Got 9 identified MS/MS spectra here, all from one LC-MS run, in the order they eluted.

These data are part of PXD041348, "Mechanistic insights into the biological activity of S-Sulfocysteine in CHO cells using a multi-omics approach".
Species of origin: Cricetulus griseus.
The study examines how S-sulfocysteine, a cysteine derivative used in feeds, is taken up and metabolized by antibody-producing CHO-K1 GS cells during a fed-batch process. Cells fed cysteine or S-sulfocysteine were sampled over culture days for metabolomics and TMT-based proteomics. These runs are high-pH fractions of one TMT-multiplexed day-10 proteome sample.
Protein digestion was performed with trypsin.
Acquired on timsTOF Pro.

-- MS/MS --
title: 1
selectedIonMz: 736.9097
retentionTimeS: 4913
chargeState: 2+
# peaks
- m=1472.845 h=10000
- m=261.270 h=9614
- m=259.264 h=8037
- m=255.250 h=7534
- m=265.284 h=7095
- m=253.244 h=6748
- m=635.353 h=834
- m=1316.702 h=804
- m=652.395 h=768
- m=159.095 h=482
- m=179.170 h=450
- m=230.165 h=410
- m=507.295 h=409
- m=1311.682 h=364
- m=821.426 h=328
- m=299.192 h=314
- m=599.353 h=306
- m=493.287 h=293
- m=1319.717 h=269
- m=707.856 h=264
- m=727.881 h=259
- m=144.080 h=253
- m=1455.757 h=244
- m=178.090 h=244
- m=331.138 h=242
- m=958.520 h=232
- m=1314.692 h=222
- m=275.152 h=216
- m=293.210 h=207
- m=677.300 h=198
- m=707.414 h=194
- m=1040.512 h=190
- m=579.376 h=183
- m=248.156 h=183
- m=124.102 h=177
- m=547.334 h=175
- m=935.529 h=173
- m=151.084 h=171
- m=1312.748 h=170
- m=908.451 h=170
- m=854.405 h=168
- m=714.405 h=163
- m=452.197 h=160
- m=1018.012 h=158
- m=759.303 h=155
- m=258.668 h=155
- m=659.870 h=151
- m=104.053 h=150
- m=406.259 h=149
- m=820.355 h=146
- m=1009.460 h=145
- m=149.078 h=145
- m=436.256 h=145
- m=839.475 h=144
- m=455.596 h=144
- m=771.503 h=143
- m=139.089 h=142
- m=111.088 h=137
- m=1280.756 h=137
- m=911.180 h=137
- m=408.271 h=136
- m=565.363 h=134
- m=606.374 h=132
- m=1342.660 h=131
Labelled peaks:
m/z 565.363: y2 +NK[+304.2071]
m/z 652.395: y3 +S
m/z 436.256: b1 +[+304.2071]-M
m/z 507.295: b2 +A
m/z 635.353: b3 +Q
m/z 821.426: b4 +W
m/z 908.451: b5 +S
m/z 104.053: imm. M
Potential peptides: {"[+304.2071]-MAQWSNK[+304.2071]": 0.90}
Mods: a TMTpro tag on the N-terminus and a TMTpro tag on K7
Backbone bonds with an ion: 5 of 6
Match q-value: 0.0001

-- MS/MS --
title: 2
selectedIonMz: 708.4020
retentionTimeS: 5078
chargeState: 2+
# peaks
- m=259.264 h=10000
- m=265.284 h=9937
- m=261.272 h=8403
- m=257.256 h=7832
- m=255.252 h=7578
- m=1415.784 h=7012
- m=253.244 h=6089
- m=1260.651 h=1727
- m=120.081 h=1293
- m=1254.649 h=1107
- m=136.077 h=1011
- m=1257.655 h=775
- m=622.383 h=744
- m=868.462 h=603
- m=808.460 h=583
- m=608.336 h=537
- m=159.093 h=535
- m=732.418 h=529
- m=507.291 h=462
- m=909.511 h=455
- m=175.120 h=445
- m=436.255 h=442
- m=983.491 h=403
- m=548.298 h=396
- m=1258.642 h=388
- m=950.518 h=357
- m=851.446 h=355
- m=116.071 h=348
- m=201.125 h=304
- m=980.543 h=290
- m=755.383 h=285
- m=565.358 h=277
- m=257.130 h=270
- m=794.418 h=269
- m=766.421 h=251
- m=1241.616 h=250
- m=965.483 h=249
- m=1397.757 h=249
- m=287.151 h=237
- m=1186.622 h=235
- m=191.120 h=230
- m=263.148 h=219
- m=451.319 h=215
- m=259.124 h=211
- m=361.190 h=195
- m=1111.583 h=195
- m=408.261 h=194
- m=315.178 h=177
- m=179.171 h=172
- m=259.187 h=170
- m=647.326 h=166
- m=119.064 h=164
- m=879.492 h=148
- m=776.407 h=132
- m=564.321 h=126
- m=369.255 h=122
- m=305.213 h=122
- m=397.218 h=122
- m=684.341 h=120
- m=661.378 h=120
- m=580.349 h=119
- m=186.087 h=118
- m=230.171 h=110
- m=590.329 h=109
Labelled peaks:
m/z 451.319: y1 +K[+304.2071]
m/z 565.358: y2 +N
m/z 622.383: y3 +G
m/z 808.460: y4 +W
m/z 909.511: y5 +T
m/z 980.543: y6 +A
m/z 436.255: b1 +[+304.2071]-M
m/z 507.291: b2 +A
m/z 608.336: b3 +T
m/z 794.418: b4 +W
m/z 851.446: b5 +G
m/z 965.483: b6 +N
m/z 590.329: b3-H2O
m/z 776.407: b4-H2O
m/z 408.261: a1
m/z 580.349: a3
m/z 766.421: a4
m/z 1415.784: parent
m/z 159.093: imm. W
m/z 305.213: intact tag
Potential peptides: {"[+304.2071]-MATWGNK[+304.2071]": 0.90}
Mods: a TMTpro tag on the N-terminus and a TMTpro tag on K7
Backbone bonds with an ion: 6 of 6
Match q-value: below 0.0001
Looks chimeric with: [+304.2071]-QDIAFAYQR, charge 2, m/z 708.38; its peaks: y1 175.120, b2 548.298, b3 661.378, y5 684.341, b4 732.418, y6 755.383, y7 868.462, b5 879.492, b6 950.518, y8 983.491

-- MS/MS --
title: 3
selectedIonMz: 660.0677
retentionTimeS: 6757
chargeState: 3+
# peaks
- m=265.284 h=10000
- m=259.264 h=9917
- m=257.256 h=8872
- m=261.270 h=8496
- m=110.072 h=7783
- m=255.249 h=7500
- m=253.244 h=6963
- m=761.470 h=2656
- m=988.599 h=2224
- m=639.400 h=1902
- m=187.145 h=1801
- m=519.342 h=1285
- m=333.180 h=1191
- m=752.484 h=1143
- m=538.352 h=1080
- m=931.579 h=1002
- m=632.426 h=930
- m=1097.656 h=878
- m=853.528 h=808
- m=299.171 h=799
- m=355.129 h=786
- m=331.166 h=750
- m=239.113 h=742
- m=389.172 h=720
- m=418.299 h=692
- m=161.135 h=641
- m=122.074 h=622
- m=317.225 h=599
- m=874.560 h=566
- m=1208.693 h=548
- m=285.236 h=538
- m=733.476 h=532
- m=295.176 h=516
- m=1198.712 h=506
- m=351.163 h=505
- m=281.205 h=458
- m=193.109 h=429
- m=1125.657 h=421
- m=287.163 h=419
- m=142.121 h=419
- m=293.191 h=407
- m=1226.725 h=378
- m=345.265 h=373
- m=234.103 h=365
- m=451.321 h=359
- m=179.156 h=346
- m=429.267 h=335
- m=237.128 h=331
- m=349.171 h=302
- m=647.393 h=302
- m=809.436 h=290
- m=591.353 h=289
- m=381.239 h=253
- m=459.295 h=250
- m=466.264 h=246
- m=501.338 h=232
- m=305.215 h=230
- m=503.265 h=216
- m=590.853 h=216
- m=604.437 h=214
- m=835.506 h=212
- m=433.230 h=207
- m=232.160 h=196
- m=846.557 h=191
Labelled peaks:
m/z 451.321: y1 +K[+304.2071]
m/z 538.352: y2 +S
m/z 639.400: y3 +T
m/z 752.484: y4 +L
m/z 853.528: y5 +T
m/z 418.299: b1 +[+304.2071]-I
m/z 519.342: b2 +T
m/z 632.426: b3 +L
m/z 761.470: b4 +E
m/z 874.560: b5 +L
m/z 931.579: b6 +G
m/z 988.599: b7 +G
m/z 1125.657: b8 +H
m/z 501.338: b2-H2O
m/z 1208.693: b9-H2O
m/z 604.437: a3
m/z 733.476: a4
m/z 846.557: a5
m/z 110.072: imm. H
m/z 305.215: intact tag
Potential peptides: {"[+304.2071]-ITLELGGHTLTSK[+304.2071]": 0.99}
Mods: a TMTpro tag on the N-terminus and a TMTpro tag on K13
Backbone bonds with an ion: 12 of 12
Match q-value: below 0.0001

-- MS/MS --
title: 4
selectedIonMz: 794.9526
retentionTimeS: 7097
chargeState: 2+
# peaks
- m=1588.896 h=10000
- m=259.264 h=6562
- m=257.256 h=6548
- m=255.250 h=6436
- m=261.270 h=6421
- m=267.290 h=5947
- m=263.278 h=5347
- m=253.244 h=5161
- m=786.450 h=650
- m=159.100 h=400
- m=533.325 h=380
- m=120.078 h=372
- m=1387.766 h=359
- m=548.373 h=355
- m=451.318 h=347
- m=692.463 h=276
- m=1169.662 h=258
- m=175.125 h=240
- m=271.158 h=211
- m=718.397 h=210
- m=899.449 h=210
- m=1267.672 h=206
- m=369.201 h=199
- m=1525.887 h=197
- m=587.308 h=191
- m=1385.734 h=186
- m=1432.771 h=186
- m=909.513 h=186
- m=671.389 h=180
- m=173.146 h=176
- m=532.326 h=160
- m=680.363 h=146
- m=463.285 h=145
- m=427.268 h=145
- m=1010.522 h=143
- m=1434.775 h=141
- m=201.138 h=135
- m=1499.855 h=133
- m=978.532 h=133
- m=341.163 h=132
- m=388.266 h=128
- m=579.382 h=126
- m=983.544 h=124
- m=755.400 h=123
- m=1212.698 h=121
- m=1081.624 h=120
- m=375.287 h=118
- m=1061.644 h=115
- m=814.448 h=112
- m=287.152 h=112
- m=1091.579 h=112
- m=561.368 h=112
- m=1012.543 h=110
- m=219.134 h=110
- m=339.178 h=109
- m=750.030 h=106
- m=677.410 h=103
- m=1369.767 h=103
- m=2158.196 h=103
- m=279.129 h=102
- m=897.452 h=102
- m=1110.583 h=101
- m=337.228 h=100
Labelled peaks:
m/z 451.318: y1 +K[+304.2071]
m/z 579.382: y2 +Q
m/z 692.463: y3 +L
m/z 909.513: y5 +GC[+57.0215]
m/z 1169.662: y7 +LF
m/z 533.325: b2 +[+304.2071]-DL
m/z 897.452: b5 +FGC[+57.0215]
m/z 1010.522: b6 +L
m/z 561.368: y2-H2O
m/z 786.450: parent-NH3^2
m/z 1588.896: parent
m/z 120.078: imm. F
Potential peptides: {"[+304.2071]-DLFGC[+57.0215]LQK[+304.2071]": 0.90}
Mods: a TMTpro tag on the N-terminus, carbamidomethylation on C5 and a TMTpro tag on K8
Backbone bonds with an ion: 6 of 7
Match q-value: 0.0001

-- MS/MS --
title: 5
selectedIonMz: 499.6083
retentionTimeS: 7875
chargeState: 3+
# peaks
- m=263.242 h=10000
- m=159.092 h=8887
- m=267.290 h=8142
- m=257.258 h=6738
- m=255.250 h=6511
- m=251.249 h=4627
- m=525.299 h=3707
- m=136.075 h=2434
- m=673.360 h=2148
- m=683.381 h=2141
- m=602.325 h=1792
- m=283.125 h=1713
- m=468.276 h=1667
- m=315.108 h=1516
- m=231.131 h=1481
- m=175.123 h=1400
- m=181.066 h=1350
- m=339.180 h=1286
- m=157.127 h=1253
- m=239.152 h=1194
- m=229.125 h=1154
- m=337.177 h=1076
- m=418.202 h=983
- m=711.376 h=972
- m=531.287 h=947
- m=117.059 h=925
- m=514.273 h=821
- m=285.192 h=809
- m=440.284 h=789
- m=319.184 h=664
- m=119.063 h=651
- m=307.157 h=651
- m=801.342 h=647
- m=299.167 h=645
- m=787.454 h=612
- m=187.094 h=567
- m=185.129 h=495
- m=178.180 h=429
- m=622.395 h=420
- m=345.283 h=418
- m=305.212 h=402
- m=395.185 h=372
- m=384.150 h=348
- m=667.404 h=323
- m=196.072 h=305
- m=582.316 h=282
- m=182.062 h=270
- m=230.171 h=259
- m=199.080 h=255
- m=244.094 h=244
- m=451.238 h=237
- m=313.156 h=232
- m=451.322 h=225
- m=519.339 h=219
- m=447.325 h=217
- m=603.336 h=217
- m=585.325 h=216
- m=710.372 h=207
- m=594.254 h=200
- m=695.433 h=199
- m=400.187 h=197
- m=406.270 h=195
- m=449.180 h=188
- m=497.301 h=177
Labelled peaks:
m/z 418.202: y3 +QDR
m/z 531.287: y4 +L
m/z 602.325: y5 +A
m/z 673.360: y6 +A
m/z 468.276: b1 +[+304.2071]-Y
m/z 525.299: b2 +G
m/z 711.376: b3 +W
m/z 440.284: a1
m/z 497.301: a2
m/z 683.381: a3
m/z 136.075: imm. Y
m/z 159.092: imm. W
m/z 305.212: intact tag
Potential peptides: {"[+304.2071]-YGWLAALQDR": 0.99}
Mods: a TMTpro tag on the N-terminus
Backbone bonds with an ion: 7 of 9
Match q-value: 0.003

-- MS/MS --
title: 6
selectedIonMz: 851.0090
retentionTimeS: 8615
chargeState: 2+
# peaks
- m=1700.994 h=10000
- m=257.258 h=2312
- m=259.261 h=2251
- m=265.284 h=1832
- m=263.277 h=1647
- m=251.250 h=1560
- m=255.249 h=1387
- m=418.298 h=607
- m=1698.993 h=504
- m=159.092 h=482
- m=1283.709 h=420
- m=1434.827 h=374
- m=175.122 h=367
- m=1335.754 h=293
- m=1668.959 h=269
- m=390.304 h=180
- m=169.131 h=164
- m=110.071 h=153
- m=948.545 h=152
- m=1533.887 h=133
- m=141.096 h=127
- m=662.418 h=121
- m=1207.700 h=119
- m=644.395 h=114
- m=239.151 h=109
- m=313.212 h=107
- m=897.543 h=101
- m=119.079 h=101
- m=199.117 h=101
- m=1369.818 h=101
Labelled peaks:
m/z 175.122: y1 +R
m/z 1283.709: y10
m/z 418.298: b1 +[+304.2071]-L
m/z 644.395: b3 +PE
m/z 390.304: a1
m/z 1700.994: parent
m/z 159.092: imm. W
Potential peptides: {"[+304.2071]-LPETQQLLWLR": 0.90}
Mods: a TMTpro tag on the N-terminus
Backbone bonds with an ion: 3 of 10
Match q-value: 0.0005

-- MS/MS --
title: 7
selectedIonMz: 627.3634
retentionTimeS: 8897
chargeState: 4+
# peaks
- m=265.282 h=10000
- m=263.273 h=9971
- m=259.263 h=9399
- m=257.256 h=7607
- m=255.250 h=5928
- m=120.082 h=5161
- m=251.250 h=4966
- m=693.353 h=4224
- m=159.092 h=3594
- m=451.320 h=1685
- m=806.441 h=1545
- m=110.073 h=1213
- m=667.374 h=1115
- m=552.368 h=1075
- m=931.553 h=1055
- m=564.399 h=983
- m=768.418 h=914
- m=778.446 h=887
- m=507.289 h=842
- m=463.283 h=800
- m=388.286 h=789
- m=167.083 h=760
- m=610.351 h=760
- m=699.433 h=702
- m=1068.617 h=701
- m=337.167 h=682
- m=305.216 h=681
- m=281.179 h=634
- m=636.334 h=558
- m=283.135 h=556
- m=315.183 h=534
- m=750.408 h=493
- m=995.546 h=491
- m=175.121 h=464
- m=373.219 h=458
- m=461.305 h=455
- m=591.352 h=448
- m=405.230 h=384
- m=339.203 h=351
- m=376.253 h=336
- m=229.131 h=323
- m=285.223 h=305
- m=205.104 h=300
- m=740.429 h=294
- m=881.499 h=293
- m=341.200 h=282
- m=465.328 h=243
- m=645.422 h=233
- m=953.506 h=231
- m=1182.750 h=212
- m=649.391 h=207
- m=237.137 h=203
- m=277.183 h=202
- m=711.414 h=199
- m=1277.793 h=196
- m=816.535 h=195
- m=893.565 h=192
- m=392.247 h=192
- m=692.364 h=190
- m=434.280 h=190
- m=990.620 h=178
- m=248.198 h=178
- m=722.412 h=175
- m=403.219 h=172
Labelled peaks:
m/z 451.320: y1 +K[+304.2071]
m/z 564.399: y2 +L
m/z 893.565: y5 +SEL
m/z 990.620: y6 +P
m/z 376.253: b1 +[+304.2071]-A
m/z 507.289: b2 +M
m/z 636.334: b3 +E
m/z 693.353: b4 +G
m/z 806.441: b5 +I
m/z 953.506: b6 +F
m/z 750.408: b8-NH3^2
m/z 778.446: a5
m/z 120.082: imm. F
m/z 305.216: intact tag
Potential peptides: {"[+304.2071]-AMEGIFMK[+304.2071]PSELLK[+304.2071]": 0.90}
Mods: a TMTpro tag on the N-terminus, a TMTpro tag on K8 and a TMTpro tag on K14
Backbone bonds with an ion: 10 of 13
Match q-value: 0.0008
Looks chimeric with: [+304.2071]-SAFGTLNWFTK[+304.2071], charge 3, m/z 627.36; its peaks: b2 463.283, y2 552.368, b3 610.351, b4 667.374, y3 699.433, b5 768.418, b6 881.499, b7 995.546

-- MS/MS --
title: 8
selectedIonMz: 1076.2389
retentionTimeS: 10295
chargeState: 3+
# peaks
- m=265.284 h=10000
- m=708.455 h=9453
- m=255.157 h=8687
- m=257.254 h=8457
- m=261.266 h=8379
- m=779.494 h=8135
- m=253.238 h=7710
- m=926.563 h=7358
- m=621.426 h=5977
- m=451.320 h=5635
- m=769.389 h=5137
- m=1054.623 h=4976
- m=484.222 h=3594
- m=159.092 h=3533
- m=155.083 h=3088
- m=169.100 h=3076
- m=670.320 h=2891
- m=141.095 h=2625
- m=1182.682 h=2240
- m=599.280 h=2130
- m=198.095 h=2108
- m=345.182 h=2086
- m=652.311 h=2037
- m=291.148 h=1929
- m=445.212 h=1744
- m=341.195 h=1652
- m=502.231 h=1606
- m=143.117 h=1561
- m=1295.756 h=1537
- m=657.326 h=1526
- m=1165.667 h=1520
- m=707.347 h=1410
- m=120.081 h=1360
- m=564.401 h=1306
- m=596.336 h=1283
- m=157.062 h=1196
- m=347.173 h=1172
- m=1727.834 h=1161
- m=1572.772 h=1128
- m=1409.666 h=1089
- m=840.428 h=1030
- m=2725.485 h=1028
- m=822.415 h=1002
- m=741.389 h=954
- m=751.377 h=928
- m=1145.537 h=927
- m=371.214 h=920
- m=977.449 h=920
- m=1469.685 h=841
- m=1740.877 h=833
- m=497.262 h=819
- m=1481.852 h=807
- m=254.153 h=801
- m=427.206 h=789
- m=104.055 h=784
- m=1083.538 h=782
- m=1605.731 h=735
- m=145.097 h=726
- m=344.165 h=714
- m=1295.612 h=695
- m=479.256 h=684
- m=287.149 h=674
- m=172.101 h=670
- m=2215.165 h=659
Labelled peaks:
m/z 451.320: y1 +K[+304.2071]
m/z 564.401: y2 +L
m/z 621.426: y3 +G
m/z 708.455: y4 +S
m/z 779.494: y5 +A
m/z 926.563: y6 +F
m/z 1054.623: y7 +Q
m/z 1182.682: y8 +Q
m/z 1295.756: y9 +L
m/z 1481.852: y11 +SV
m/z 2215.165: y19
m/z 2725.485: y25
m/z 344.165: b3 +[+42.0106]-MLG
m/z 445.212: b4 +T
m/z 502.231: b5 +G
m/z 599.280: b6 +P
m/z 670.320: b7 +A
m/z 769.389: b8 +V
m/z 840.428: b9 +A
m/z 1165.667: y8-NH3
m/z 427.206: b4-H2O
m/z 484.222: b5-H2O
m/z 652.311: b7-H2O
m/z 751.377: b8-H2O
m/z 822.415: b9-H2O
m/z 1727.834: b19-H2O
m/z 155.083: internal-GP
m/z 347.173: internal-QFA
m/z 104.055: imm. M
m/z 120.081: imm. F
Potential peptides: {"[+42.0106]-MLGTGPAVATASSATSSNVSVLQQFASGLK[+304.2071]": 0.99}
Mods: acetylation on the N-terminus and a TMTpro tag on K30
Backbone bonds with an ion: 18 of 29
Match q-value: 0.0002

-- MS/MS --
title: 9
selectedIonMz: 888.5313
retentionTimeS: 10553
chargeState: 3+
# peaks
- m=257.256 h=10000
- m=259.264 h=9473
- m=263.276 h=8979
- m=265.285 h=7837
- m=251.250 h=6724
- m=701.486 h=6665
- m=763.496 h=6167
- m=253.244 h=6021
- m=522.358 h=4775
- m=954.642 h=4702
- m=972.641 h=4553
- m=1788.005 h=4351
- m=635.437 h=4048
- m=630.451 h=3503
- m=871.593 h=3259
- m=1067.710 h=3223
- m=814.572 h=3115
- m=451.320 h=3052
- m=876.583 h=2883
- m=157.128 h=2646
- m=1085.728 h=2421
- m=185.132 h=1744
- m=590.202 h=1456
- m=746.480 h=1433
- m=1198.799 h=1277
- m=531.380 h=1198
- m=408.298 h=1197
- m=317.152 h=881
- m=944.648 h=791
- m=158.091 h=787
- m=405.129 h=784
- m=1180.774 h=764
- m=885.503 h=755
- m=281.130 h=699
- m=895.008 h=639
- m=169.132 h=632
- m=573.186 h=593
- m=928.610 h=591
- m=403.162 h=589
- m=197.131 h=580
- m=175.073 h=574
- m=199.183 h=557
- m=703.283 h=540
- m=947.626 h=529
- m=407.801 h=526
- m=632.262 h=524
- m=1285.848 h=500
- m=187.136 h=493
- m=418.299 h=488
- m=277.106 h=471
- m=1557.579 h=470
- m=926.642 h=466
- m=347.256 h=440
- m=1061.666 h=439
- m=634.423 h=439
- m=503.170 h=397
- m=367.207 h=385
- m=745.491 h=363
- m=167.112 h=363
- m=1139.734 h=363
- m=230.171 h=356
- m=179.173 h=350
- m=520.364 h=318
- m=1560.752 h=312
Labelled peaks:
m/z 451.320: y1 +K[+304.2071]
m/z 522.358: y2 +A
m/z 635.437: y3 +L
m/z 763.496: y4 +Q
m/z 876.583: y5 +I
m/z 947.626: y6 +A
m/z 1061.666: y7 +N
m/z 418.299: b1 +[+304.2071]-L
m/z 531.380: b2 +L
m/z 630.451: b3 +V
m/z 701.486: b4 +A
m/z 814.572: b5 +L
m/z 871.593: b6 +G
m/z 972.641: b7 +T
m/z 1085.728: b8 +L
m/z 1198.799: b9 +I
m/z 1285.848: b10 +S
m/z 1788.005: b15
m/z 745.491: y4-H2O
m/z 746.480: y4-NH3
m/z 954.642: b7-H2O
m/z 1067.710: b8-H2O
m/z 944.648: a7
Potential peptides: {"[+304.2071]-LLVALGTLISDDSNAIQLAK[+304.2071]": 0.99}
Mods: a TMTpro tag on the N-terminus and a TMTpro tag on K20
Backbone bonds with an ion: 17 of 19
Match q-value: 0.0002